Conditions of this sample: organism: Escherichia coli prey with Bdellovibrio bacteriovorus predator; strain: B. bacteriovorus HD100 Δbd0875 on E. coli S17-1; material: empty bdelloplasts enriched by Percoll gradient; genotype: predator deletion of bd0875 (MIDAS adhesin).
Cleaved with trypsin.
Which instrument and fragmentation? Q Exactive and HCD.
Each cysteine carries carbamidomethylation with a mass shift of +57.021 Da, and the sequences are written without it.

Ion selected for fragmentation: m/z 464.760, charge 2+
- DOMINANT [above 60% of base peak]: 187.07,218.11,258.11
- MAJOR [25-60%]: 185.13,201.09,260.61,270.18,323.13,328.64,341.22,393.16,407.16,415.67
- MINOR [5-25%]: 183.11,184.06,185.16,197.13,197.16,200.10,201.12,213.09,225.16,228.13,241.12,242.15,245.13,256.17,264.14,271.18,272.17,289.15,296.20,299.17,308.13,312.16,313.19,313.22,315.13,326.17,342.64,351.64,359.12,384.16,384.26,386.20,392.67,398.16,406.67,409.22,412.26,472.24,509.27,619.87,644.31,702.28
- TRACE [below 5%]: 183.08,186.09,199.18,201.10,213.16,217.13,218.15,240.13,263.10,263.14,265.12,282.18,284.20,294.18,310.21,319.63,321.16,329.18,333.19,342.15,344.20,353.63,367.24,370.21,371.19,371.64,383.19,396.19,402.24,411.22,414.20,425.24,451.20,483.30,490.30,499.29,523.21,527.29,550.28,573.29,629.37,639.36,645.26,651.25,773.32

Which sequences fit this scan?
GEAIGVIAAQ - confident, 99%

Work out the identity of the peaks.
y2 = 218.11; y3 = 289.15; y4 = 402.24; b2 = 187.07; b3 = 258.11; b4 = 371.19; b6 = 527.29; y2-H2O = 200.10; y2-NH3 = 201.09; b6-H2O = 509.27; int AIG = 242.15; int IAA = 256.17; int IGV = 270.18; int VIA = 284.20; int AIGV = 341.22

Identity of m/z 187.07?
Identity of m/z 187.07: b2 - the first 2 residues (GE), charge 1+.

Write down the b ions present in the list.
b2, b3, b4 and b6.

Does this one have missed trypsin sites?
No.

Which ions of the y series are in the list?
y2, y3 and y4.